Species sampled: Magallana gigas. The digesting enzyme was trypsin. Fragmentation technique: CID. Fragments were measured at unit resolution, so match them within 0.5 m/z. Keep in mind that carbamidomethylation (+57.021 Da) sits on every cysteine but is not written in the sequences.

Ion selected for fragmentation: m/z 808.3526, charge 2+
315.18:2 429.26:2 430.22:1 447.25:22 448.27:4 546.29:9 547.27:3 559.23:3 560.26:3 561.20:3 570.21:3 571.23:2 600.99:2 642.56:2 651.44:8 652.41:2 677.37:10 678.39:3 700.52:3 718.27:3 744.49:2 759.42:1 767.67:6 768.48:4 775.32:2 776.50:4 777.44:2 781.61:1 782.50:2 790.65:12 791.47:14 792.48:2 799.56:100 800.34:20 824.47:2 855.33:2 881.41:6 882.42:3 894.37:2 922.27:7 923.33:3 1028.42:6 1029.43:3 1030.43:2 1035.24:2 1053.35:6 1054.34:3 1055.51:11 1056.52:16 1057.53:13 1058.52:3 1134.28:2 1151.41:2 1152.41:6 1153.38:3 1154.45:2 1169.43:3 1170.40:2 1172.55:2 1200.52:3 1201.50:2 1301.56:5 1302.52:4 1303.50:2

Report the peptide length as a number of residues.
Its length is 14 residues.

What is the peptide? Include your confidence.
  QWTGDM[Oxidation]GFMVGTNR, 0.99

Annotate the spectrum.
  447.25 y4
  546.29 y5
  677.37 y6
  881.41 y8
  1028.42 y9
  1200.52 y11
  1301.56 y12
  651.44 y12^2
  744.49 y13^2
  315.18 b2
  1169.43 b10
  570.21 b5-H2O
  718.27 b6-NH3
  775.32 b7-NH3
  922.27 b8-NH3
  1053.35 b9-NH3
  1152.41 b10-NH3
  799.56 precursor-H2O^2
  448.27 y4 iso1
  547.27 y5 iso1
  678.39 y6 iso1
  882.42 y8 iso1
  923.33 b8-NH3 iso1
  1029.43 y9 iso1
  1054.34 b9-NH3 iso1
  1153.38 b10-NH3 iso1
  1170.40 b10 iso1
  1201.50 y11 iso1
  1302.52 y12 iso1

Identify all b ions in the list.
b2 and b10.

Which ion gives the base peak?
It is precursor-H2O^2 at m/z 799.56: the whole peptide after loss of water.